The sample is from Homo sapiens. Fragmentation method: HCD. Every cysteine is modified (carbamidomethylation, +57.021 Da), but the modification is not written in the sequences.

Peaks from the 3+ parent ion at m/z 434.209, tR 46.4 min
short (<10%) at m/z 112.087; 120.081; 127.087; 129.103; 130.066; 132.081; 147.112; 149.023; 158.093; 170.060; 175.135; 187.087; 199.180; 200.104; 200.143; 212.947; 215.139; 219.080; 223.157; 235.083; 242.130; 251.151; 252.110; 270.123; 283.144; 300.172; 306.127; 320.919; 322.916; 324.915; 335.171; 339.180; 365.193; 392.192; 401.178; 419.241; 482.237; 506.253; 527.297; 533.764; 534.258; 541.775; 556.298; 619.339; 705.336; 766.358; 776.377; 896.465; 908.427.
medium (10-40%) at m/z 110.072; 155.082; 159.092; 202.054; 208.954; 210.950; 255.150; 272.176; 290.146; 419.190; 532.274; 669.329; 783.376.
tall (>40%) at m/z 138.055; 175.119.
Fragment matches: 175.119 = y1 +R, 290.146 = y2 +D, 419.190 = y3 +E, 532.274 = y4 +L, 669.329 = y5 +H, 335.171 = y5++, 783.376 = y6 +N, 392.192 = y6++, 896.465 = y7 +L, 541.775 = y8++ +W, 219.080 = b2 +AM[Oxidation], 158.093 = y1-NH3, 401.178 = y3-H2O, 155.082 = b2-CH4SO, 223.157 = HL-CO internal, 251.151 = HL internal, 252.110 = NH internal, 272.176 = WL-CO internal, 300.172 = WL internal, 365.193 = LNH internal, 110.072 = immonium H, 112.087 = immonium R-NH3, 159.092 = immonium W
Assignment: AM[Oxidation]WLNHLEDR (near certain)
PTMs: oxidation on M2
Intensity explained: 51%
From protein: Protein Smaug homolog 1 (SAMD4A, Q9UPU9)
Residues: 144-153
Precursor neutral mass: 1299.605 Da
Residues whose order the peaks leave open: A1-M2